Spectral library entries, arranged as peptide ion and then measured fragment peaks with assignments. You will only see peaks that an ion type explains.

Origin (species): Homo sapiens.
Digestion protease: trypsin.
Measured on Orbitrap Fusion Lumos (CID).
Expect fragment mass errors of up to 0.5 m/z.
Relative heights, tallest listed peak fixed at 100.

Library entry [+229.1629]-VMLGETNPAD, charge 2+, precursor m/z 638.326
284.16/2.90 y3-H2O
302.21/38.09 y3
329.34/1.44 b1
416.31/5.75 y4
460.33/3.87 b2
517.26/3.73 y5
573.40/4.96 b3
602.46/2.94 a4
629.64/20.19 parent-H2O++
703.36/4.24 y7
759.51/7.53 b5
816.50/3.23 y8
860.56/9.70 b6
947.45/2.69 y9
956.63/2.18 b7-H2O
974.63/100.00 b7
975.66/5.10 b7 M+1
Confidence: 0.99